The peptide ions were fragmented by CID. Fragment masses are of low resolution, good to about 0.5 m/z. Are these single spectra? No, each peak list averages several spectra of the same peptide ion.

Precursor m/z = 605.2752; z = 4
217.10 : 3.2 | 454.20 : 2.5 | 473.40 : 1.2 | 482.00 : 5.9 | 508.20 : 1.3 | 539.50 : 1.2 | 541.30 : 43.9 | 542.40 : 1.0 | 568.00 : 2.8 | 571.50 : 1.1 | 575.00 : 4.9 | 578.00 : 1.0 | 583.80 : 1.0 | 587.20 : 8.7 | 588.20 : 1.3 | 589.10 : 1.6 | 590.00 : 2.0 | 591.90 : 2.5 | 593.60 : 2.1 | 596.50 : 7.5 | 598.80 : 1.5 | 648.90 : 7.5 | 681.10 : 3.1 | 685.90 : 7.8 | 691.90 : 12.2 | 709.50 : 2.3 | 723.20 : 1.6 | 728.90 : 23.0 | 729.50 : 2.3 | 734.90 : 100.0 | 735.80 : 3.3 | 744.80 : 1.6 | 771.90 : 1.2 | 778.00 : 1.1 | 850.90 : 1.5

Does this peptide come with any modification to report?
No modification to report.

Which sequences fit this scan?
1) SEEEDKPDAGPDADGKESTAIEK, secure, 99%

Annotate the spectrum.
217.10 b2, 482.00 y9^2, 575.00 y11^2, 590.00 b5, 648.90 y19^3, 681.10 y13^2, 691.90 y20^3, 709.50 y14^2, 728.90 b14^2, 734.90 y21^3

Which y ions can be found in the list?
y9, y11, y13, y14, y19, y20 and y21.

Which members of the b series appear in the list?
b2, b5 and b14.